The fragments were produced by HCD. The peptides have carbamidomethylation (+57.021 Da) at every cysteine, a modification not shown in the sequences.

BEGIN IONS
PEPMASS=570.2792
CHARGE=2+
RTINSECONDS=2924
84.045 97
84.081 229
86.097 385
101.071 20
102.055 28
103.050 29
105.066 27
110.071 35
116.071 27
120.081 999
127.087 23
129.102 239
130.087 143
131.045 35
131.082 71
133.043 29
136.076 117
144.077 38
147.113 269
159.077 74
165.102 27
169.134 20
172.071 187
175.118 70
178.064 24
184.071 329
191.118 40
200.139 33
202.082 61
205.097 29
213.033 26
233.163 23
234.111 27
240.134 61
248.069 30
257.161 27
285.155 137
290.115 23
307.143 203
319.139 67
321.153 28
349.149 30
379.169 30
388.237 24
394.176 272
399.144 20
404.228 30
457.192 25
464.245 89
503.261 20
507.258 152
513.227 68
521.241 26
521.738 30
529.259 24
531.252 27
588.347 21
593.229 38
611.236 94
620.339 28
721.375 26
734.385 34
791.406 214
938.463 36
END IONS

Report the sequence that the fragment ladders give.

Precursor at m/z 570.2792 and 2+, hence neutral mass 1138.544 Da.

y series, read from the C-terminus, starting from water plus a proton (19.018):
y1 147.113: +128.095 = K
y2 307.143: +160.030 = C(+57.02)
y3 394.176: +87.033 = S
y4 507.258: +113.082 = L/I
y5 620.339: +113.081 = L/I
y6 734.385: +114.046 = N
y7 791.406: +57.021 = G
y8 938.463: +147.057 = F
Gap between the last y ion and the whole peptide (MH+): 201.09 = a gap (could be N + S, in either order)

Reading the b ions from the N-terminus, with a proton (1.007) as the start:
b1 131.045: +130.038 = S with the terminal +43.01
b2 202.082: +71.037 = A
b3 349.149: +147.067 = F

Match: [Carbamyl]-SAFGNILSCK, calculated mass 1138.544 Da. The steps do not tell L from I, so the letters chosen there are not shown by the ladders.

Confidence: 0.99
Matched peaks: 84.081 imm. K-NH3; 86.097 imm. L/I; 103.050 a(1); 120.081 imm. F; 129.102 y(1)-H2O; 130.087 y(1)-NH3; 131.045 b(1); 133.043 imm. C(cam); 144.077 int(GN-CO); 147.113 y(1); 172.071 int(GN); 184.071 b(2)-H2O; 202.082 b(2); 205.097 int(FG); 248.069 int(SC); 285.155 int(GNI); 290.115 y(2)-NH3; 307.143 y(2); 319.139 int(FGN); 321.153 a(3); 349.149 b(3); 394.176 y(3); 507.258 y(4); 620.339 y(5); 734.385 y(6); 791.406 y(7); 938.463 y(8)